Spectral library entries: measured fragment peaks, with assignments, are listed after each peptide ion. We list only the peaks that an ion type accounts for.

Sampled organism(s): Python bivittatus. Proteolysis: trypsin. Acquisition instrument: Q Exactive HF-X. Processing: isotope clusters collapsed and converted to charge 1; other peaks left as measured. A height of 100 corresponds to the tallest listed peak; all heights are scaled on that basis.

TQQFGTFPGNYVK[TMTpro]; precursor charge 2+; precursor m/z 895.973
(120.08 12%) (imm F)
(136.08 7%) (imm Y)
(155.08 2%) (PG internal)
(212.10 7%) (b2-H2O)
(230.11 28%) (b2)
(231.11 5%) (TF-H2O internal)
(248.14 5%) (QF-CO internal)
(249.12 3%) (TF internal)
(257.12 6%) (QQ internal)
(269.12 6%) (PGN internal)
(276.13 6%) (QF internal)
(288.13 9%) (FGT-H2O internal)
(305.21 21%) (cleaved tag)
(306.14 3%) (FGT internal)
(340.16 2%) (b3-H2O)
(341.14 4%) (b3-NH3)
(358.17 21%) (b3)
(404.19 4%) (QQF internal)
(416.19 6%) (FPGN internal)
(432.19 6%) (PGNY internal)
(451.32 97%) (y1)
(491.29 6%) (y6++)
(505.24 4%) (b4)
(531.26 3%) (PGNYV internal)
(550.39 20%) (y2)
(564.82 5%) (y7++)
(713.45 12%) (y3)
(792.37 4%) (b7-H2O)
(827.49 5%) (y4)
(836.45 3%) (y12-H2O++)
(884.52 8%) (y5)
(964.54 4%) (y6-NH3)
(981.57 100%) (y6)
(1128.64 16%) (y7)
(1211.67 3%) (y8-H2O)
(1229.68 3%) (y8)
(1286.70 8%) (y9)
(1433.78 2%) (y10)
How sure: confident